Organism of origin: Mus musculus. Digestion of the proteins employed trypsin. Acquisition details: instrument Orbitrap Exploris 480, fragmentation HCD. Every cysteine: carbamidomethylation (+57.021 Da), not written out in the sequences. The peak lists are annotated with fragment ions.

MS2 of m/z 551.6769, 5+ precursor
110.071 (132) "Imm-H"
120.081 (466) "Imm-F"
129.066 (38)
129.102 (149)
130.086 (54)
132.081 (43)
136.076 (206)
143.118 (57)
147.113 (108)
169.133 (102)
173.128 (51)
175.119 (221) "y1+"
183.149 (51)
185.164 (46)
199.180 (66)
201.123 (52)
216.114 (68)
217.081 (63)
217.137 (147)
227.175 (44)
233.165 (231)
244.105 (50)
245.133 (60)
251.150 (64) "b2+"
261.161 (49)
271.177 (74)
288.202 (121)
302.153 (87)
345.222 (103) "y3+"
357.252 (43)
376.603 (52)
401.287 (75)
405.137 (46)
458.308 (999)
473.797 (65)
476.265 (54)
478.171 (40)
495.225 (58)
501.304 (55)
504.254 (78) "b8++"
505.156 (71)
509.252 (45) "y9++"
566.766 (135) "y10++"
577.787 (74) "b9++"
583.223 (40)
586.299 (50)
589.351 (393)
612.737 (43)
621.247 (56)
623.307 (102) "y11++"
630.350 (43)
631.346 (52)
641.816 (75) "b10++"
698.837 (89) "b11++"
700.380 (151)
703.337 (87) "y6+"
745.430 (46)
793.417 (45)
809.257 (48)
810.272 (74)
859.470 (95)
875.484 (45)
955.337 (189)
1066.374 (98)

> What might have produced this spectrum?
HLEIFHTEFQNLLDADKNEDLGR
Estimated confidence: 0.99
Alternatives: none

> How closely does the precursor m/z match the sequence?
Against the calculated m/z of 551.6755, the error is +2.6 ppm.

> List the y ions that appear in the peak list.
y1, y3, y6, y9, y10 and y11.

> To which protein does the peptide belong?
Cullin-1 (Cul1, Q9WTX6), residues 299 to 321.